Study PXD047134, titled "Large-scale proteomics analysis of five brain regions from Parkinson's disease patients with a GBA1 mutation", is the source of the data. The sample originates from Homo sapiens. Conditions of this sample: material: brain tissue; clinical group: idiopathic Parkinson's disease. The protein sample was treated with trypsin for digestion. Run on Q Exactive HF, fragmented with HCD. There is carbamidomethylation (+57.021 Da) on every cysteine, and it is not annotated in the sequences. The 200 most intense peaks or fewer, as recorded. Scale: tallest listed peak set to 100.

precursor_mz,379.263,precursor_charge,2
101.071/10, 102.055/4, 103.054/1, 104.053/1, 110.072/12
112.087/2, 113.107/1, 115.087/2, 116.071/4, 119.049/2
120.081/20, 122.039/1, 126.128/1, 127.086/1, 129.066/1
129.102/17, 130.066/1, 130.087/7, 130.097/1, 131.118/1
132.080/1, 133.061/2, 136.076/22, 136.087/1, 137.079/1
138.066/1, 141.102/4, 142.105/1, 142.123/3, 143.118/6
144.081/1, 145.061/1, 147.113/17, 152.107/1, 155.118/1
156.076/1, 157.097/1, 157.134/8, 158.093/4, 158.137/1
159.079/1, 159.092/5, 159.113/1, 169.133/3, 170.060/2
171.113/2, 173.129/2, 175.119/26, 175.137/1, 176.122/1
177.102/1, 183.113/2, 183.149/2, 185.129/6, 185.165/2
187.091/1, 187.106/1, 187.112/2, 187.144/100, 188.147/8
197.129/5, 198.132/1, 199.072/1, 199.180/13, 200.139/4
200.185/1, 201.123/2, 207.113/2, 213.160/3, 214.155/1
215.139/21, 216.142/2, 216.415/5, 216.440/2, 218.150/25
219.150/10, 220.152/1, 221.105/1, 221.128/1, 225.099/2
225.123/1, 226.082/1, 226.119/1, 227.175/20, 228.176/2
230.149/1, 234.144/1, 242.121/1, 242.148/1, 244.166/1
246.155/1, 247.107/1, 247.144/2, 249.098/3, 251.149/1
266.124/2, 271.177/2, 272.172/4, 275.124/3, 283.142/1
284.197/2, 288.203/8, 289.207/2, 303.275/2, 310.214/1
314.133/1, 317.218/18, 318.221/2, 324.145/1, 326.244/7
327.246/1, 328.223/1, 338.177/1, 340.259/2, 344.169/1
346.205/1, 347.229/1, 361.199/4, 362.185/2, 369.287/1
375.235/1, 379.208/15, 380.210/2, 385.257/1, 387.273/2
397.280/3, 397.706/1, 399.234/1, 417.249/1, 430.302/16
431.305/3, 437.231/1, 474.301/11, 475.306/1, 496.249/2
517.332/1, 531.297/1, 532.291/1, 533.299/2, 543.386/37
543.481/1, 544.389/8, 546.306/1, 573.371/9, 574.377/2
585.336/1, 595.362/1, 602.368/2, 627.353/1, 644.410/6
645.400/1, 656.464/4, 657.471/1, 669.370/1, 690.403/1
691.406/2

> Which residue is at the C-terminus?
K, lysine.

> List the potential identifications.
TLILVAK - 0.99

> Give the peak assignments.
y1 +K at 147.113, y2 +A at 218.150, y3 +V at 317.218, y4 +L at 430.302, y5 +I at 543.386, y6 +L at 656.464, b2 +TL at 215.139, b3 +I at 328.223, y1-H2O at 129.102, y1-NH3 at 130.087, y2-H2O at 200.139, y2-NH3 at 201.123, b2-H2O at 197.129, b3-H2O at 310.214, a2 at 187.144, VA-CO internal at 143.118, VA internal at 171.113, LV-CO internal at 185.165, LI-CO internal at 199.180, LV internal at 213.160, LI internal at 227.175, LVA internal at 284.197, ILV internal at 326.244, LIL internal at 340.259, ILVA internal at 397.280, a2 isotope at 188.147, b2-H2O isotope at 198.132, LI-CO internal isotope at 200.185, b2 isotope at 216.142, LI internal isotope at 228.176, y3 isotope at 318.221, ILV internal isotope at 327.246, y4 isotope at 431.305, y5 isotope at 544.389, y6 isotope at 657.471